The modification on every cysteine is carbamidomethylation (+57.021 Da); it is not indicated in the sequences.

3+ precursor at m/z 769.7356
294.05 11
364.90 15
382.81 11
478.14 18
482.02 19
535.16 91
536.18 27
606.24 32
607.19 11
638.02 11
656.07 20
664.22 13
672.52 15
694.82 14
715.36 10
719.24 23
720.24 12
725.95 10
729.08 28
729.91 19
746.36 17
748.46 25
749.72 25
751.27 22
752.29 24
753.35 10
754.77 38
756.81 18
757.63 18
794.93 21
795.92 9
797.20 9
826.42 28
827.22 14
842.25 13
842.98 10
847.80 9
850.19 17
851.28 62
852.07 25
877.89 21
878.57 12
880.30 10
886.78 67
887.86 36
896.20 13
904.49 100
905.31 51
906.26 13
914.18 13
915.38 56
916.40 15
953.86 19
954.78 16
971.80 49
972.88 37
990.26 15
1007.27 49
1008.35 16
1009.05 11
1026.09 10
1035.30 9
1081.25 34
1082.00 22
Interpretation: EEAAVGVGTVGSSEAIMLAGLAFK
Estimated confidence: 90%
Modified residues: none
Formula: C101H167N25O34S
Calculated mass: 2306.1828 Da
Backbone bonds with an ion: 11 of 23
Residues the ladder does not order: E1-A4, G6-V7, G8-I16
Peak labels: y2+ 294.05 | y3+ 364.90 | y4+ 478.14 | b5-H2O+ or y9++ 482.02 | y5+ 535.16 | y5+ 13C 536.18 | y6+ 606.24 | y6+ 13C 607.19 | b7+ 656.07 | y7+ 719.24 | y7+ 13C 720.24 | b17++ 794.93 | y17++ 826.42 | y8+ 850.19 | b18++ 851.28 | b19++ 886.78 | y19++ 904.49 | b20++ 915.38 | y20++ 953.86 | b21++ 971.80 | b22++ 1007.27 | b23++ 1081.25

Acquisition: Proteins were proteolysed with trypsin. Fragmentation method: CID. Fragment tolerance: 0.5 m/z.